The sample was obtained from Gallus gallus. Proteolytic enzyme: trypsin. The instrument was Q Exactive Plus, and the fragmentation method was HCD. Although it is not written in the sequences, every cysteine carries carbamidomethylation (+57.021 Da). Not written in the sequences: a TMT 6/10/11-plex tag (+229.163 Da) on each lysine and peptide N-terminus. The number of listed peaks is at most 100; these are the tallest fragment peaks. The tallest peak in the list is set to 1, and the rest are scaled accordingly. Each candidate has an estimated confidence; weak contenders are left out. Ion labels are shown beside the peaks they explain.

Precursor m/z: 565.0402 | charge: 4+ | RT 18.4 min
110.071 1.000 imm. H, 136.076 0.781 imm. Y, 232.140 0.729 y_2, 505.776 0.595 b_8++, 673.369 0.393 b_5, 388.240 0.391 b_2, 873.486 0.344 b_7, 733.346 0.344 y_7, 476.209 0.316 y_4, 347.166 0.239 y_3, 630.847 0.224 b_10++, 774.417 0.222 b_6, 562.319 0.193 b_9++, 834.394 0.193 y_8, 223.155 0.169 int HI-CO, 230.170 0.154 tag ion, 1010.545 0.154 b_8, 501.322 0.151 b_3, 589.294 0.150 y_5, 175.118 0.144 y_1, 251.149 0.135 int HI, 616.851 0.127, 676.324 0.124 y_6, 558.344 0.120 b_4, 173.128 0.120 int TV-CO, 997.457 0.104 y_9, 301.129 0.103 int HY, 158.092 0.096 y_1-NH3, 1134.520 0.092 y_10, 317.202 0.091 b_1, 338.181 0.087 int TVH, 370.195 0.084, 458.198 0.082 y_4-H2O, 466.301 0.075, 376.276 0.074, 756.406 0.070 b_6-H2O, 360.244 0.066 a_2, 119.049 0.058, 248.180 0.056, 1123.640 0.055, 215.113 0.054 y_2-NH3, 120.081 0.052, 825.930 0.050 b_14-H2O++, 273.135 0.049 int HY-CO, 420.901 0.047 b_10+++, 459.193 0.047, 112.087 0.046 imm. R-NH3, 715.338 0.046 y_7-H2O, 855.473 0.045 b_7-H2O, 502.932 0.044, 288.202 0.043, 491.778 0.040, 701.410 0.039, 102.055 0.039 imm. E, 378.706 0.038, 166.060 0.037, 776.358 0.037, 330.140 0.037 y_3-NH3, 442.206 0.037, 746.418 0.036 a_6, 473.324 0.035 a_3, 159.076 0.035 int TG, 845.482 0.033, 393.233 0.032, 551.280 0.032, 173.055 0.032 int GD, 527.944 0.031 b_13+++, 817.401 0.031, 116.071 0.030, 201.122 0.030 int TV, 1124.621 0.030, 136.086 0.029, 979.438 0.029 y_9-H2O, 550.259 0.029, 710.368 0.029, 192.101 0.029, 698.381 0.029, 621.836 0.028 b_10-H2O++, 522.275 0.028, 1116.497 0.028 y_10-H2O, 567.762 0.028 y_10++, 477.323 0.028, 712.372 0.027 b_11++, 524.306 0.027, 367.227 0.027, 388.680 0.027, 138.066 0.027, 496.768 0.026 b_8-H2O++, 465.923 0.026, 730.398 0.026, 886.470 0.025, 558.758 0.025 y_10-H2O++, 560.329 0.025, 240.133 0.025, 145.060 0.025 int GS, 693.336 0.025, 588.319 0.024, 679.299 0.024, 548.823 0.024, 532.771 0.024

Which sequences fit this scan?
SALGDTVHIHYTGSLEDGR, probability 0.99

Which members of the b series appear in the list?
b1, b2, b3, b4, b5, b6, b7, b8, b9, b10, b11 and b13.

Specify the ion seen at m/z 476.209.
The peak at m/z 476.209 is assigned to y_4, which represents the last 4 residues (EDGR), charge 1+.

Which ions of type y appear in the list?
y1, y2, y3, y4, y5, y6, y7, y8, y9 and y10.